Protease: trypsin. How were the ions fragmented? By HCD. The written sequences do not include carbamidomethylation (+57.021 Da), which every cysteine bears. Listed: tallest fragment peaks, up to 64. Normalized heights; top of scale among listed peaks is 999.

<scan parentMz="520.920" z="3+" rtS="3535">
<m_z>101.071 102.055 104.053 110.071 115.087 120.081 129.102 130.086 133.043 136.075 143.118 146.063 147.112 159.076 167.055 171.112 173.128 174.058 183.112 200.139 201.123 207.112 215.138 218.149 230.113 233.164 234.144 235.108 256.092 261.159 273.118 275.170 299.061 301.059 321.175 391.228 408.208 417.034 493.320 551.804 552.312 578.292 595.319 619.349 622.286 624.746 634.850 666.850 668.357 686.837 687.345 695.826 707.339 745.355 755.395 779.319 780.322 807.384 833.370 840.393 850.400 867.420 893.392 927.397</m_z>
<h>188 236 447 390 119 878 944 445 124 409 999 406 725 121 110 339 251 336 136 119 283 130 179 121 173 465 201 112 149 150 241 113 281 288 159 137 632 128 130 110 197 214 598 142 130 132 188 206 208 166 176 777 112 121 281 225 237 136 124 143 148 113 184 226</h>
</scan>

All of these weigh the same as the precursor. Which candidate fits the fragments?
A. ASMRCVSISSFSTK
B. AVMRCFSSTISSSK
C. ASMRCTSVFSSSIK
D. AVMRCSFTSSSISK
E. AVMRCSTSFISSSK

Best fit: E
Ion matches (b and y): 3 for A, 7 for B, 5 for C, 5 for D and 10 for E.

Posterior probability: 0.99
What each peak is: 143.118 -> a2; 129.102 -> y1-H2O; 120.081 -> immonium F; 695.826 -> y12^2; 147.112 -> y1; 408.208 -> y4; 104.053 -> immonium M; 130.086 -> y1-NH3; 171.112 -> b2; 755.395 -> y7; 668.357 -> y6; 234.144 -> y2; 893.392 -> b8; 321.175 -> y3; 133.043 -> immonium C(cam); 745.355 -> y13^2